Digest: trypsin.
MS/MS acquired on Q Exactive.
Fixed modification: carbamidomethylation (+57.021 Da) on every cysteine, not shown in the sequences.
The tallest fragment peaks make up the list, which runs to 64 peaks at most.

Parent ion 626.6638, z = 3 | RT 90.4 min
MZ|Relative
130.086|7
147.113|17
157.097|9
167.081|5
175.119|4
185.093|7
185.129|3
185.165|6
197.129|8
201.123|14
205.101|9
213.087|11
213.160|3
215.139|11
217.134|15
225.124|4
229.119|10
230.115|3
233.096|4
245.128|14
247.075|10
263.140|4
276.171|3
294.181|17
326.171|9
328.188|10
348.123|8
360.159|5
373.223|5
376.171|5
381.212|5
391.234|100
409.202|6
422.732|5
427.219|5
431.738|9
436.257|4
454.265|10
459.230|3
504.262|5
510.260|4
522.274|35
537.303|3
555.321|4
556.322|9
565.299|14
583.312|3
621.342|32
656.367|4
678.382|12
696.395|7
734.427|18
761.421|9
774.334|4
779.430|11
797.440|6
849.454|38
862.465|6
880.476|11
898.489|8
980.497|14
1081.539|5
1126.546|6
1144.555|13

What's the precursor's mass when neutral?
In daltons, 1876.970, from (m/z − 1.00728) × 3.

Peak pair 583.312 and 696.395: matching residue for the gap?
Measured gap 113.083 versus residue mass 113.084: a match to leucine or isoleucine (L/I).

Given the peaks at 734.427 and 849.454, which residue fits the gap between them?
gap=115.027; residue=aspartate (D); residue mass=115.027

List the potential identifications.
ELKPDLTTMDIVMPFK
Confidence in the match: 0.99
Alternatives: none

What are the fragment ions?
391.234 is y3, 849.454 is y7, 522.274 is y4, 621.342 is y5, 734.427 is y6, 294.181 is y2, 147.113 is y1, 217.134 is internal-PF-CO, 245.128 is internal-PF, 201.123 is internal-DL-CO, 980.497 is y8, 565.299 is b5-H2O, 1144.555 is b10, 678.382 is b6-H2O, 215.139 is a2, 779.430 is b7-H2O, 213.087 is internal-PD, 880.476 is b8-H2O, 454.265 is internal-LKPD, 247.075 is internal-MD, 229.119 is internal-DL, 328.188 is internal-DIV, 205.101 is internal-TM-CO, 326.171 is internal-PDL, 348.123 is internal-TMD, 898.489 is b8, 696.395 is b6, 130.086 is y1-NH3, 185.093 is internal-PD-CO, 1126.546 is b10-H2O, 797.440 is b7, 185.165 is internal-IV-CO, 427.219 is internal-PDLT, 373.223 is y3-H2O, 1081.539 is y9, 376.171 is internal-MPF, 360.159 is internal-MDI, 504.262 is y4-H2O, 233.096 is internal-TM, 225.124 is b2-H2O, 213.160 is internal-IV, 583.312 is b5, 276.171 is y2-H2O, 459.230 is internal-MDIV

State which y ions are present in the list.
y1, y2, y3, y4, y5, y6, y7, y8 and y9.

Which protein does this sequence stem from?
Fibril biogenesis regulator DifD (difD, Q1CXR3), residues 45 to 60.

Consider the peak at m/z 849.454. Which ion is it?
Peak at m/z 849.454, assigned y7: the last 7 residues (DIVMPFK), charge 1+.